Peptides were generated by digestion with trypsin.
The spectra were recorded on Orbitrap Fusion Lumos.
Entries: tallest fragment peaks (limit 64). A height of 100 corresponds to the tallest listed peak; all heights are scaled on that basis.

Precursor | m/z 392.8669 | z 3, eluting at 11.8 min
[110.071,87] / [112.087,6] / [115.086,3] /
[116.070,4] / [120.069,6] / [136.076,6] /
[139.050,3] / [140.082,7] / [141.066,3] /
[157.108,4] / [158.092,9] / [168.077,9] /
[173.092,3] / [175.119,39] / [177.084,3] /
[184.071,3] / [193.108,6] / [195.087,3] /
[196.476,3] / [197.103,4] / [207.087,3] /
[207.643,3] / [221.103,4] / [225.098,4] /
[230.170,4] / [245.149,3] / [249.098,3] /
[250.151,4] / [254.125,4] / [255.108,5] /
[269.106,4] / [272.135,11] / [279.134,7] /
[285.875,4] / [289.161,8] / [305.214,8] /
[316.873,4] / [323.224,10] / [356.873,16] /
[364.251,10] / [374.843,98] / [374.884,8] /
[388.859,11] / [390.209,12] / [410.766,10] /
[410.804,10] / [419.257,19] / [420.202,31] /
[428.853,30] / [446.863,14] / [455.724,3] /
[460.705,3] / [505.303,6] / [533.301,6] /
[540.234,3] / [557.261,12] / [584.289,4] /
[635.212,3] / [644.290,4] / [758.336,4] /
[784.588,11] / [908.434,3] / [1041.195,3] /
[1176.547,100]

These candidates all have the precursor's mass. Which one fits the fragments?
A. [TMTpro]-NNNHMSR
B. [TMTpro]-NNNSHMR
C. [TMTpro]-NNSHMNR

The answer is C.

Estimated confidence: 99%
Matched peaks:
110.071  imm(H)
112.087  imm(R-NH3)
157.108  y1-H2O
158.092  y1-NH3
175.119  y1
272.135  y2-NH3
279.134  y4++
289.161  y2
305.214  intact tag
419.257  b1
420.202  y3
505.303  a2
533.301  b2
540.234  y4-NH3
557.261  y4
644.290  y5
758.336  y6